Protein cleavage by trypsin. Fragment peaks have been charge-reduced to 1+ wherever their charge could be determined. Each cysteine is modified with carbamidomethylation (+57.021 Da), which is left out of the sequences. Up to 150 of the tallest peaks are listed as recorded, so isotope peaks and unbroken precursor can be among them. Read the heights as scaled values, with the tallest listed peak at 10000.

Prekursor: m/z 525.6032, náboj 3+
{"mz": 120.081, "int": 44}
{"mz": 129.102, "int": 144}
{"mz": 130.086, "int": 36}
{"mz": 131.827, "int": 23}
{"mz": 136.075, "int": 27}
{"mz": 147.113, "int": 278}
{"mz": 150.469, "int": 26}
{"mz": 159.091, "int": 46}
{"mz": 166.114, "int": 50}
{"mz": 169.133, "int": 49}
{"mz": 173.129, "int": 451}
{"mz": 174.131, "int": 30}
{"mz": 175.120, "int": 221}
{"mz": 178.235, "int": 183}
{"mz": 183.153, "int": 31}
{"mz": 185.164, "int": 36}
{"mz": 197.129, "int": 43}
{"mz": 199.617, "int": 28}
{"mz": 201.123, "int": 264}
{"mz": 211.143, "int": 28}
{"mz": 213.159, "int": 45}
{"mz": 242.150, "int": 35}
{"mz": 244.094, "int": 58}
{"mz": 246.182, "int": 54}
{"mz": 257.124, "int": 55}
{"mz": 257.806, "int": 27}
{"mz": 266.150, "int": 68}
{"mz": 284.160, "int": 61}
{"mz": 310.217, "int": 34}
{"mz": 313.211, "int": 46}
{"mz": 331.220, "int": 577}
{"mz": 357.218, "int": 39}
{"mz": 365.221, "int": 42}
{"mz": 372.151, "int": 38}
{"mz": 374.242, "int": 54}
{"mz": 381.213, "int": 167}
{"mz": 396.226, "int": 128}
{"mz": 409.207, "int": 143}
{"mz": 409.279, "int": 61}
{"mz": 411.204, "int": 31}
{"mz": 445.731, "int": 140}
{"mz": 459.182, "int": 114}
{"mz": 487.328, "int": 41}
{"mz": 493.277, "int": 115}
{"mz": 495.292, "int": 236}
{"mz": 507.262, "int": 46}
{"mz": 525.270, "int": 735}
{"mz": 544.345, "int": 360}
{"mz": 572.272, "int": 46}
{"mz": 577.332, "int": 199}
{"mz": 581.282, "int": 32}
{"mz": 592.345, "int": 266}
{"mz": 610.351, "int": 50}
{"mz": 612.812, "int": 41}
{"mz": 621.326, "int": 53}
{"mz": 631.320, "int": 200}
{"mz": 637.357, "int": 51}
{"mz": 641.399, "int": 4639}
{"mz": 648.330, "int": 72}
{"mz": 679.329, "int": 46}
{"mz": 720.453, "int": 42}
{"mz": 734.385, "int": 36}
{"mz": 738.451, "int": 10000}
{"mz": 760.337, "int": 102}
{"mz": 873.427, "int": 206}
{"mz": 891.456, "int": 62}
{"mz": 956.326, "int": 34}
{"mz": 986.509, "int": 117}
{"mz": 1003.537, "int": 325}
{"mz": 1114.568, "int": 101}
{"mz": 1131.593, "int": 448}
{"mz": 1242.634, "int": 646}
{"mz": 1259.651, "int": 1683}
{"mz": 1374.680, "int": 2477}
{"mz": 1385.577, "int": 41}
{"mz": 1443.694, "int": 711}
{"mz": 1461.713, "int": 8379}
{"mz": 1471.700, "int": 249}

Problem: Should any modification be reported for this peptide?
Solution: Nope.

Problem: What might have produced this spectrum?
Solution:
1. ISDQQLLEAMDRR [99%]

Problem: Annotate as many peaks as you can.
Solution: 175.120 [y1]; 331.220 [y2]; 166.114 [y2^2+]; 648.330 [y5]; 445.731 [y7^2+]; 1003.537 [y8]; 1131.593 [y9]; 1259.651 [y10]; 1374.680 [y11]; 1461.713 [y12]; 201.123 [b2]; 572.272 [b5]; 313.211 [y2-H2O]; 760.337 [y6-NH3]; 873.427 [y7-NH3]; 986.509 [y8-NH3]; 1114.568 [y9-NH3]; 1242.634 [y10-NH3]; 621.326 [y10-H2O^2+]; 679.329 [y11-NH3^2+]; 1443.694 [y12-H2O]; 173.129 [a2]; 242.150 [int QL]; 244.094 [int DQ]; 257.124 [int QQ]; 372.151 [int DQQ]; 459.182 [int SDQQ]; 174.131 [a2 iso1]

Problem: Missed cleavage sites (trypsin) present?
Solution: n = 1; after R12.